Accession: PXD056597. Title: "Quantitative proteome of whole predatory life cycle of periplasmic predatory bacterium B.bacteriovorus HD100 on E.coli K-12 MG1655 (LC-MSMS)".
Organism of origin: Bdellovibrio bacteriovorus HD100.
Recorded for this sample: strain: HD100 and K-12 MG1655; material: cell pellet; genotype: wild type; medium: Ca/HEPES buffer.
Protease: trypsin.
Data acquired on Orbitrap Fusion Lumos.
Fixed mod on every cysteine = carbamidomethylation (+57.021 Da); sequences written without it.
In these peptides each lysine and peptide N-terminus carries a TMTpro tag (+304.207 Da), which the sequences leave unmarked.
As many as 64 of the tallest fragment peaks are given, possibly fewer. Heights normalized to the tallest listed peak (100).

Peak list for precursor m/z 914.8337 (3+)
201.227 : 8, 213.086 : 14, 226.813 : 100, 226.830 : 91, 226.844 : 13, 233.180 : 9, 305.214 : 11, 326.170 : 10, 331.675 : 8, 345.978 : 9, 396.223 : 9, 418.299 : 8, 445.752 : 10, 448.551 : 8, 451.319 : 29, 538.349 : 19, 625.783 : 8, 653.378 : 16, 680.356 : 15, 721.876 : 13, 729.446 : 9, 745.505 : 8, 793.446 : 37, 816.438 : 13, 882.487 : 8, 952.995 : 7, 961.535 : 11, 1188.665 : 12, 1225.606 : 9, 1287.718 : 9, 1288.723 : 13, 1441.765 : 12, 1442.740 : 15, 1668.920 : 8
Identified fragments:
451.319,y1 +K
538.349,y2 +S
653.378,y3 +D
816.438,y4 +Y
1441.765,y10
680.356,b3 +M(+15.99)ID
793.446,b4 +L
961.535,b6 +PA
1188.665,b8 +LN
882.487,y13-H2O++
729.446,b4-CH4SO
326.170,internal DLP
396.223,internal PALN
305.214,tag ion
Possible peptides:
- M(+15.99)IDLPALNLPTGLEQYDSK: 99%
PTMs: oxidation on M1; Theoretical neutral mass: 2741.4807 Da; Precursor error: -0.5 ppm; Explained intensity: 37%; Bonds covered: 9 of 18; Protein: Protein BatD (batD, Q6MJI6); Protein positions: 390-408; Observed mass: 2741.479 Da